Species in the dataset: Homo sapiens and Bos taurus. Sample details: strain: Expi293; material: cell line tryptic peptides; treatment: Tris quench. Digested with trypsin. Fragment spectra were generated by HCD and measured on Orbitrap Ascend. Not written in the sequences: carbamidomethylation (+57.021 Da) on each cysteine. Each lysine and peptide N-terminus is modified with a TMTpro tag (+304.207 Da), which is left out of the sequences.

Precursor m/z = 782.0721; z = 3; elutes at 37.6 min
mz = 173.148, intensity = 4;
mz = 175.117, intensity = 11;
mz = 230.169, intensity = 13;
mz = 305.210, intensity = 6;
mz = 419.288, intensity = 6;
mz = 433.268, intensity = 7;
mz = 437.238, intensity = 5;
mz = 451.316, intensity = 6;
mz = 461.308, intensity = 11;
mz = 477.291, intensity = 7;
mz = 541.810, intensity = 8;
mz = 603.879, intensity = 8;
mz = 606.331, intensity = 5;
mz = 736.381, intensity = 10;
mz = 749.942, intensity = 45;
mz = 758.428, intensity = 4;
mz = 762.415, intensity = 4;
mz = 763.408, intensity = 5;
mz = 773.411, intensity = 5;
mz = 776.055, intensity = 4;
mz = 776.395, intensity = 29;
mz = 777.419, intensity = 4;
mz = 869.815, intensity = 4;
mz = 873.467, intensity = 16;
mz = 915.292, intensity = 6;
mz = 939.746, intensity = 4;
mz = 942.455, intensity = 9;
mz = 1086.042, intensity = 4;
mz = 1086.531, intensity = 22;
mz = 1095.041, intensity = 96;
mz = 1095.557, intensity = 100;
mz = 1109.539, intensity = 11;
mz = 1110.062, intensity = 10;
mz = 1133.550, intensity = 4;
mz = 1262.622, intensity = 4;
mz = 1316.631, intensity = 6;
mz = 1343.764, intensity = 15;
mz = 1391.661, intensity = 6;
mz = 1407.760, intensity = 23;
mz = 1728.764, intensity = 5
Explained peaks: y1 +R 175.117 | y5^2 477.291 | y6^2 +E 541.810 | y7^2 +E 606.331 | y9^2 +ME 736.381 | y13^2 942.455 | b1 +R 461.308 | b4 +PAE 758.428 | b5 +D 873.467 | b5^2 437.238 | b7 +ME 1133.550 | b9 +EE 1391.661 | p-18^3 776.055 | p-17^3 776.395 | tag ion 305.210
Potential peptides: {"RPAEDMEEEQAFKR": "90%"}
Monoisotopic mass: 2343.2138 Da
Mass error: -8.2 ppm
Matched intensity: 24%
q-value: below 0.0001
Residues the ladder does not order: P2-E4, M6-E7, Q10-K13